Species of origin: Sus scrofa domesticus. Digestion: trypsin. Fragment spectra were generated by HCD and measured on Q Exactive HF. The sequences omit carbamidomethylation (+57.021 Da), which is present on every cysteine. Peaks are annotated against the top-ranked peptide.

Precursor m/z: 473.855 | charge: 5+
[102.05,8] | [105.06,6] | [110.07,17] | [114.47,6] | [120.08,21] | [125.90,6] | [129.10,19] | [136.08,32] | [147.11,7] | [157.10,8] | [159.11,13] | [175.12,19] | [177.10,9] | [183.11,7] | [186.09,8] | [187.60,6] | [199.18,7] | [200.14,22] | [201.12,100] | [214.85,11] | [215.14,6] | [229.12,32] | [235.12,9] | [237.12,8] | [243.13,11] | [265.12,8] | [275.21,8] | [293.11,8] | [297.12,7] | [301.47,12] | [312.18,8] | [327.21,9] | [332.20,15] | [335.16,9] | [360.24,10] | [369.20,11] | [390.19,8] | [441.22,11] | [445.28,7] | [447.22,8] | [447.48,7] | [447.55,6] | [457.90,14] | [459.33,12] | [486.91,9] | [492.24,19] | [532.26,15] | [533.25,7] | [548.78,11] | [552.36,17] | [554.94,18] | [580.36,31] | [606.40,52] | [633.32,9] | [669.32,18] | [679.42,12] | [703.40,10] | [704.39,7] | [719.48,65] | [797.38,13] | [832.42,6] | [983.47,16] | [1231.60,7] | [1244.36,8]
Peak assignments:
175.12 y1 +R
312.18 y2 +H
369.20 y3 +G
532.26 y4 +Y
669.32 y5 +H
335.16 y5²⁺
797.38 y6 +Q
983.47 y8 +SV
492.24 y8²⁺
548.78 y9²⁺ +I
327.21 b3 +GLR
580.36 b6 +PGV
679.42 b7 +V
552.36 a6
102.05 Imm-E
110.07 Imm-H
136.08 Imm-Y
Top candidate: GLRPGVVYEGQLISVQHYGHR (confidence 99%)
Chemical formula: C106H165N33O29; Theoretical neutral mass: 2364.2451 Da; Intensity explained: 29%; Bond coverage: 11 of 20; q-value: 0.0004; Residues whose order the peaks leave open: G1-R3, P4-V6, Y8-L12, S14-V15